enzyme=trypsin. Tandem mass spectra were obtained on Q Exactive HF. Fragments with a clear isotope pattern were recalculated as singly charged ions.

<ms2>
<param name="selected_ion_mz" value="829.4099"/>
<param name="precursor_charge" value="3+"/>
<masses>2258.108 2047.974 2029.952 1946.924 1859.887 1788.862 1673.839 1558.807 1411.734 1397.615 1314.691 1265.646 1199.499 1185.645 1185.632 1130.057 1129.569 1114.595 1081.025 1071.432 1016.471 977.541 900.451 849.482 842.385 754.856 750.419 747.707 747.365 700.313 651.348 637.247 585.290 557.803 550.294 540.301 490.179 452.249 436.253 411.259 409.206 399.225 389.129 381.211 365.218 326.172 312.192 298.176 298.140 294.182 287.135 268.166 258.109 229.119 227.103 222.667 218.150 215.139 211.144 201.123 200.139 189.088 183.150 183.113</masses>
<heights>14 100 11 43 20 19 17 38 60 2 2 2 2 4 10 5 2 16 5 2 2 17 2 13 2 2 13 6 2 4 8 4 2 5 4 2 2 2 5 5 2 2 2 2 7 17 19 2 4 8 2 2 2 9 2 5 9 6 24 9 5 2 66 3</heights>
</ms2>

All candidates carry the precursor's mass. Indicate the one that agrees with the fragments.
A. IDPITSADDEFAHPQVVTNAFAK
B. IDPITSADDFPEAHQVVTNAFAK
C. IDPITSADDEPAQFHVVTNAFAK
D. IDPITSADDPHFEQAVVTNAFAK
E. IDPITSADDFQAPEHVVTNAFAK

B fits best. Per candidate, the matched b and y ions number 21 for A, 26 for B, 20 for C, 20 for D and 21 for E.

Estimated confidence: near certain
Labelled peaks: 2047.974 y19 | 183.150 internal PI-28 | 1411.734 y13 | 1946.924 y18 | 1558.807 y14 | 211.144 internal PI | 1859.887 y17 | 312.192 internal PIT | 1788.862 y16 | 1673.839 y15 | 326.172 b3 | 977.541 y9 | 1114.595 y10 | 2258.108 y21 | 849.482 y8 | 750.419 y7 | 2029.952 y19-18 | 1185.632 y11 | 218.150 y2 | 201.123 a2 | 229.119 b2 | 294.182 internal PIT-18 | 651.348 y6 | 365.218 y3 | 215.139 internal IT | 200.139 y2-18 | 1081.025 y20^2 | 557.803 y10^2 | 436.253 y4 | 550.294 y5 | 298.140 internal PEA | 183.113 y3^2 | 399.225 internal PITS | 389.129 internal SADD | 189.088 internal TS | 1129.569 y21^2 | 540.301 b5 | 287.135 internal TNA | 1314.691 y12 | 227.103 internal PE | 585.290 internal PITSAD | 298.176 a3